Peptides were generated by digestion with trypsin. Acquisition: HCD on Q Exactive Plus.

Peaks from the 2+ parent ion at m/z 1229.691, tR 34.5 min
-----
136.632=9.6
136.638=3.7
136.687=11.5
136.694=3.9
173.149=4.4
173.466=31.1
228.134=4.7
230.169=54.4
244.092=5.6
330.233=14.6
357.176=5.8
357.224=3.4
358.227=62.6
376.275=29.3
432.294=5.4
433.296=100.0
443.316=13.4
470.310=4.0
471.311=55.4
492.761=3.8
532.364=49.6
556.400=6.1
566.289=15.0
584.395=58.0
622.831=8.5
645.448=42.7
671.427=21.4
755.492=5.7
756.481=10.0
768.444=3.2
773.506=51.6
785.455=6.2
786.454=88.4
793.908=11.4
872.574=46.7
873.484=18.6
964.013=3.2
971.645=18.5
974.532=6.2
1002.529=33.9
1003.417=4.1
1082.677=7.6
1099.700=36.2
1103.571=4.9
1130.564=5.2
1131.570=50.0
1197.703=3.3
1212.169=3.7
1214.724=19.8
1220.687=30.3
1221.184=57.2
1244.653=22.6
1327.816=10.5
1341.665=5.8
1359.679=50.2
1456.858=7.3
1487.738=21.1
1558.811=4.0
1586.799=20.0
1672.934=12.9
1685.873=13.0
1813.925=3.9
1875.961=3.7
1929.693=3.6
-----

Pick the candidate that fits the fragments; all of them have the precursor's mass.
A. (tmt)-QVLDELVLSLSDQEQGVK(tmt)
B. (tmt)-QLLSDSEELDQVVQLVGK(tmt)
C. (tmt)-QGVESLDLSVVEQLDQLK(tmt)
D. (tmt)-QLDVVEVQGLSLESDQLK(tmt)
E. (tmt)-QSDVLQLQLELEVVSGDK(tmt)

(tmt)-QLLSDSEELDQVVQLVGK(tmt), candidate B. The b and y ion matches total 3 for A, 26 for B, 2 for C, 3 for D and 2 for E.

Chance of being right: 0.99
Annotated peaks:
y1 +K(tmt): 376.28
y2 +G: 433.30
y3 +V: 532.36
y4 +L: 645.45
y5 +Q: 773.51
y6 +V: 872.57
y7 +V: 971.65
y8 +Q: 1099.70
y9 +D: 1214.72
y10 +L: 1327.82
y11 +E: 1456.86
y13 +SE: 1672.93
b1 +(tmt)-Q: 358.23
b2 +L: 471.31
b3 +L: 584.40
b4 +S: 671.43
b5 +D: 786.45
b6 +S: 873.48
b7 +E: 1002.53
b8 +E: 1131.57
b9 +L: 1244.65
b10 +D: 1359.68
b11 +Q: 1487.74
b12 +V: 1586.80
b13 +V: 1685.87
b14 +Q: 1813.93
y5-NH3: 756.48
y8-NH3: 1082.68
y9-NH3: 1197.70
b5-H2O: 768.44
b10-H2O: 1341.67
a1: 330.23
a2: 443.32
a3: 556.40
a7: 974.53
a8: 1103.57
a12: 1558.81
precursor-H2O^2+: 1220.69
precursor-NH3^2+: 1221.18
int QV: 228.13
int DQ: 244.09
int LDQ: 357.18
intact tag: 230.17